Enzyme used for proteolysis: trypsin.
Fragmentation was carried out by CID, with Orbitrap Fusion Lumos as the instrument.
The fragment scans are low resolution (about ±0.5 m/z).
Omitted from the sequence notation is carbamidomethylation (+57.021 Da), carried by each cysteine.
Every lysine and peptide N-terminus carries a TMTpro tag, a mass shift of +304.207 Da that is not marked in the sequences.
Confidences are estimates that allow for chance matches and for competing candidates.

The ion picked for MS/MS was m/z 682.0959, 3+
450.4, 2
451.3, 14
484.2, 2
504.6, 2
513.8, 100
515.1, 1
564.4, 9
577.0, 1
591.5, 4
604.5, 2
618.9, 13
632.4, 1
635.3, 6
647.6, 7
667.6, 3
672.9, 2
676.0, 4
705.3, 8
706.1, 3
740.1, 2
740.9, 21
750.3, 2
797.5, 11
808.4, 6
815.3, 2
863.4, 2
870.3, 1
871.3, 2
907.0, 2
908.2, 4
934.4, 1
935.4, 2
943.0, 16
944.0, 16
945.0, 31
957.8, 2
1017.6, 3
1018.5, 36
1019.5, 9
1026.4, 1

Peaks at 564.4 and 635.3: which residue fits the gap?
The difference is 70.9, which corresponds to alanine (A), residue mass 71.0.

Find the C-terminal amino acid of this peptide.
Lysine, written K.

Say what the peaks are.
451.3: y(1)+ +K, 564.4: y(2)+ +I, 635.3: y(3)+ +A, 750.3: y(4)+ +D, 863.4: y(5)+ +L, 591.5: b(5)++, 705.3: b(7)++ +LD, 740.9: b(8)++ +A, 797.5: b(9)++ +I

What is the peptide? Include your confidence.
TKETLLDAIK
Posterior probability: 95%

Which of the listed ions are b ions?
b5, b7, b8 and b9.

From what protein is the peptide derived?
Collagen alpha-1(XIV) chain (COL14A1, Q05707), residues 1092 to 1101.